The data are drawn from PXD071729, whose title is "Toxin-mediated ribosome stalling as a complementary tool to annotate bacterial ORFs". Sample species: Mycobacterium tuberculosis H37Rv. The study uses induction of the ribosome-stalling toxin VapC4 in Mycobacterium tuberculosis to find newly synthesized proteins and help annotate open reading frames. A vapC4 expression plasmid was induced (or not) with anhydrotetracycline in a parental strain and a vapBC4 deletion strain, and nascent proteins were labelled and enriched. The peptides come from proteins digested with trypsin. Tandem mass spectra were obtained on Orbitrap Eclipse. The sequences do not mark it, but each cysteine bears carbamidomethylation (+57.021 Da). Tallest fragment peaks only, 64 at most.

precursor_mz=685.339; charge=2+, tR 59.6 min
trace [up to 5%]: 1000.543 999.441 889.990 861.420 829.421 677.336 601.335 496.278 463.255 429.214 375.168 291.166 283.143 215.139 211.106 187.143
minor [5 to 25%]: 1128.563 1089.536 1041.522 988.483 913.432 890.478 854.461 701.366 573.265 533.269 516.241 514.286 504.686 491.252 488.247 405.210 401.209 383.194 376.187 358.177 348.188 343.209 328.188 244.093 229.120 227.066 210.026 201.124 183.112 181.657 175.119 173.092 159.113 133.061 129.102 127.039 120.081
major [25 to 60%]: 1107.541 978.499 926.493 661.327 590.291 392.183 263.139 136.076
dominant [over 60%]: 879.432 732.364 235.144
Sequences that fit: {"YVEVFAAGQGGGSK": "very high"}
Elemental formula: C61H92N16O20; Calculated mass: 1368.6674 Da; Backbone bonds with an ion: 10 of 13; From protein: Probable enoyl-CoA hydratase EchA17 (echA17, P9WNN3); Protein positions: 242-255; Organism: Mycobacterium tuberculosis; Measured neutral mass: 1368.663 Da
Peak annotations:
120.081 Imm-F
129.102 y1-H2O
136.076 Imm-Y
201.124 internal VE-CO
211.106 internal VE-H2O
229.120 internal VE
235.144 a2
263.139 b2
291.166 y3
328.188 internal VEV
348.188 y4
358.177 internal EVF-H2O
376.187 internal EVF
392.183 b3
405.210 y5
463.255 a4
491.252 b4
516.241 y6-NH3
533.269 y6
573.265 y7-NH3
590.291 y7
661.327 y8
732.364 y9
861.420 y10-H2O
879.432 y10
978.499 y11
1089.536 y12-H2O
1107.541 y12